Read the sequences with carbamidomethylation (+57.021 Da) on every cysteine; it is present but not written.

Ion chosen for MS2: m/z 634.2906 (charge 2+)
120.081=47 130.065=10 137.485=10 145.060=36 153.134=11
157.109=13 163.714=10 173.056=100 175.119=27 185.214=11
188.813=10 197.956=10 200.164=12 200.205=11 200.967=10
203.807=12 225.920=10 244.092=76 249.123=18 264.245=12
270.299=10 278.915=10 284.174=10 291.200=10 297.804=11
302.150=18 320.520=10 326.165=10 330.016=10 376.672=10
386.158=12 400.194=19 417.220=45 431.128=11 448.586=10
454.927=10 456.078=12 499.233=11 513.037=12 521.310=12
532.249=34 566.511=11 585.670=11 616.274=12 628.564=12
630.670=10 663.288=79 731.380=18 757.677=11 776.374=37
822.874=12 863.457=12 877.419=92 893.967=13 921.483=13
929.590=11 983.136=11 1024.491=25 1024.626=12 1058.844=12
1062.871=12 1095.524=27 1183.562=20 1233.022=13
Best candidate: (+43.01)-EAFTIMDQNR 95%
PTMs: carbamylation on the N-terminus
Mass error: +0.3 ppm
Explained intensity: 55%
Observed mass: 1266.567 Da
Order not fixed by the main ion series: Q8-N9
Peak identities: 173.056: b1, 877.419: y7, 663.288: y5, 244.092: b2, 120.081: immonium F, 417.220: y3, 776.374: y6, 145.060: a1, 532.249: y4, 175.119: y1, 1095.524: y9, 1024.491: y8, 400.194: y3-NH3, 249.123: int(FT), 157.109: y1-H2O

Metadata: Source species: Homo sapiens. The enzyme used for digestion was trypsin. Fragmentation technique: HCD.